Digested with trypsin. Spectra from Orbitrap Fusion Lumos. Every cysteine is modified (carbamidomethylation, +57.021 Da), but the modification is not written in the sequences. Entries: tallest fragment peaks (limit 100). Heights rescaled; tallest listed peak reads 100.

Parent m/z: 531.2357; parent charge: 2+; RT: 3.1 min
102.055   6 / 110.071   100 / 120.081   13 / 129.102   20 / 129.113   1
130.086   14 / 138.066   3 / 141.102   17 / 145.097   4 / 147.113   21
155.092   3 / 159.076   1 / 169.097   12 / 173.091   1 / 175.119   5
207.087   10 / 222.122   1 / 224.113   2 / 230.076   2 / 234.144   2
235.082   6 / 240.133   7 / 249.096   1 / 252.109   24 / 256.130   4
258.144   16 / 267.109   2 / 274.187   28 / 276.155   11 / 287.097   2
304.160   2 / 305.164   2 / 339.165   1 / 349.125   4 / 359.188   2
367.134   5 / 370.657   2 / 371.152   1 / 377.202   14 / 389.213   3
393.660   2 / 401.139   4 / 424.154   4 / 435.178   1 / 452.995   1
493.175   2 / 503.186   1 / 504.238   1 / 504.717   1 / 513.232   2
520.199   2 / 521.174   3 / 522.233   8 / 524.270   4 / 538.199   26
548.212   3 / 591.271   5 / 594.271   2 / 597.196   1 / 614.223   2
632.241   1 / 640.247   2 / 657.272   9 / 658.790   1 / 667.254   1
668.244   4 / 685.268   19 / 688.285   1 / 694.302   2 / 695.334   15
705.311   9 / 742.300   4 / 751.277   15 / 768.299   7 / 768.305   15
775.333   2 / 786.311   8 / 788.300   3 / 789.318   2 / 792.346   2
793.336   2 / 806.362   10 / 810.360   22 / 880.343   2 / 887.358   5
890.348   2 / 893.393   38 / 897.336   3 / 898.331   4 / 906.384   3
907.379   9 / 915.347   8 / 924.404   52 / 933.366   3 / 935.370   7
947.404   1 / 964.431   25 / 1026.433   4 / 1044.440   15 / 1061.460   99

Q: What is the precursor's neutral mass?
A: Taking the proton mass 1.00728 off the m/z and then multiplying by 2 gives 1060.457 Da.

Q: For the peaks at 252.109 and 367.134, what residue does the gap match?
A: The separation is 115.025, consistent with aspartate (D) at residue mass 115.027.

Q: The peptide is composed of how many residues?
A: It has 9 residues.

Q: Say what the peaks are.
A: 147.113 [y1 +K] | 276.155 [y2 +E] | 377.202 [y3 +T] | 524.270 [y4 +F] | 695.334 [y6 +GN] | 810.360 [y7 +D] | 924.404 [y8 +N] | 252.109 [b2 +HN] | 367.134 [b3 +D] | 424.154 [b4 +G] | 538.199 [b5 +N] | 685.268 [b6 +F] | 786.311 [b7 +T] | 393.660 [b7^2] | 915.347 [b8 +E] | 129.102 [y1-18] | 130.086 [y1-17] | 258.144 [y2-18] | 359.188 [y3-18] | 339.165 [y6-18^2] | 792.346 [y7-18] | 793.336 [y7-17] | 906.384 [y8-18] | 907.379 [y8-17] | 235.082 [b2-17] | 349.125 [b3-18] | 521.174 [b5-17] | 667.254 [b6-18] | 668.244 [b6-17] | 768.305 [b7-18] | 898.331 [b8-17] | 224.113 [a2] | 657.272 [a6] | 887.358 [a8] | 522.233 [precursor-18^2] | 1061.460 [precursor] | 230.076 [int ND] | 287.097 [int NDG] | 401.139 [int NDGN] | 102.055 [imm E] | 110.071 [imm H] | 120.081 [imm F]

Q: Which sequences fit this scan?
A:
  HNDGNFTEK (prob. 99%)

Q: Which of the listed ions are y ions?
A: y1, y2, y3, y4, y6, y7 and y8.

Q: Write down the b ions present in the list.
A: b2, b3, b4, b5, b6, b7 and b8.